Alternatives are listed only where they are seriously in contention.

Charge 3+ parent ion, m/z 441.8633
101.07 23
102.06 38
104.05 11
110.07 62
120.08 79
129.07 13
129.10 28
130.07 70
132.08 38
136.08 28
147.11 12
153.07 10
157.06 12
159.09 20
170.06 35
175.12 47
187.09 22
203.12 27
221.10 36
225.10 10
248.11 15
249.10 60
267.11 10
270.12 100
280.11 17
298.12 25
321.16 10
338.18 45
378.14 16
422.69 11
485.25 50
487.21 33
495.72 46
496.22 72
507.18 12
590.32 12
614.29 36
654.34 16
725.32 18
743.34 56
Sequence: EWQHEEFYR, probability 99%
PTMs: none | Monoisotopic mass: 1322.5680 Da | Precursor mass error: +0.1 ppm | Matched intensity: 57% | Backbone bonds with an ion: 5 of 8 | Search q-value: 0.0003 | Protein match: Heat shock protein 75 kDa, mitochondrial (TRAP1, Q12931) | Location: 308-316 | Taxon: Homo sapiens | Measured neutral mass: 1322.568 Da
Fragment assignments: [(175.12, "y1 +R"), (338.18, "y2 +Y"), (485.25, "y3 +F"), (614.29, "y4 +E"), (743.34, "y5 +E"), (321.16, "y2-17"), (725.32, "y5-18"), (495.72, "y7-18^2"), (496.22, "y7-17^2"), (298.12, "b2-18"), (102.06, "a1"), (249.10, "int(HE-18)"), (267.11, "int(HE)"), (101.07, "imm Q"), (110.07, "imm H"), (120.08, "imm F"), (136.08, "imm Y"), (159.09, "imm W")]

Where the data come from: The study covers Homo sapiens and Mus musculus. The digestion used trypsin. Run on Q Exactive.